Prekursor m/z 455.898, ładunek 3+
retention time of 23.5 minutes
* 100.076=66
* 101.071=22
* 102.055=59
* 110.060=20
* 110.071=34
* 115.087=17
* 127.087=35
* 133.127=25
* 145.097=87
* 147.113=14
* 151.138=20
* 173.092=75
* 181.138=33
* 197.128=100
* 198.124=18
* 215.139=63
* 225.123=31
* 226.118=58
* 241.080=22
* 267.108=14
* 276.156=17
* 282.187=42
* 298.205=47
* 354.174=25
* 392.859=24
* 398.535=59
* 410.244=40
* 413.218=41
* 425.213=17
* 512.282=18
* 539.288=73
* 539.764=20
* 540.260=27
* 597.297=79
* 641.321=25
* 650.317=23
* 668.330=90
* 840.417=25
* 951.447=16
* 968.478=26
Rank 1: ATPQQAQEVHEK
Certainty: 0.99
Competing matches: none close
PTMs: none
Chemical formula: C57H92N18O21
Calculated mass: 1364.6684 Da
Explained intensity: 44%
Backbone bonds with an ion: 9 of 11
Protein match: Triosephosphate isomerase (TPI1, P60174)
Location: 177-188
Observed mass: 1364.672 Da
Assignments: 101.071 imm Q, 102.055 imm E, 110.071 imm H, 145.097 a2, 147.113 y1, 173.092 b2, 276.156 y2, 354.174 internal-PQQ, 398.535 y10^3+, 413.218 y3, 425.213 internal-PQQA, 512.282 y4, 539.764 y9-18^2+, 540.260 y9-17^2+, 597.297 b6, 641.321 y5, 840.417 y7, 951.447 y8-17, 968.478 y8

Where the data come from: The sample was prepared from Homo sapiens. MS/MS fragmentation: HCD.